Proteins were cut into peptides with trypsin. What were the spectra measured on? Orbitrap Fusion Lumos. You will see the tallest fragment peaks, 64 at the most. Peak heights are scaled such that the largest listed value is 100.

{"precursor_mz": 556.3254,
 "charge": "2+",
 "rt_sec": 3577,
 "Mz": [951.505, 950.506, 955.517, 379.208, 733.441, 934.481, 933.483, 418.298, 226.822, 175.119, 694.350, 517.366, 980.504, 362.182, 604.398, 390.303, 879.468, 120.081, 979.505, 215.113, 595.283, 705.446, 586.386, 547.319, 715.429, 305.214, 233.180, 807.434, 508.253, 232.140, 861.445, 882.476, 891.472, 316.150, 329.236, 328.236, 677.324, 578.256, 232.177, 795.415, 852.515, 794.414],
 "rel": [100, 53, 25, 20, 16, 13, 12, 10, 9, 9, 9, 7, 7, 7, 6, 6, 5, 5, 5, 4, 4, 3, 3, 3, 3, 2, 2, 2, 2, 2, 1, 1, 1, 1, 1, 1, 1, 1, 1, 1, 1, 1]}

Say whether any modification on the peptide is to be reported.
Yes. What should be reported: a TMTpro tag on the N-terminus.

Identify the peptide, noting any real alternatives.
#1 (+304.21)-IVSEFGR - 99%

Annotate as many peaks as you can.
175.119 y1, 232.140 y2, 379.208 y3, 508.253 y4, 595.283 y5, 694.350 y6, 418.298 b1, 517.366 b2, 604.398 b3, 733.441 b4, 215.113 y2-NH3, 362.182 y3-NH3, 578.256 y5-NH3, 677.324 y6-NH3, 586.386 b3-H2O, 715.429 b4-H2O, 390.303 a1, 705.446 a4, 547.319 precursor-H2O^2, 316.150 internal VSE, 120.081 imm(F), 305.214 cleaved tag

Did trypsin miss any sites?
Missed cleavages: none.

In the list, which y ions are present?
y1, y2, y3, y4, y5 and y6.

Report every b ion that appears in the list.
b1, b2, b3 and b4.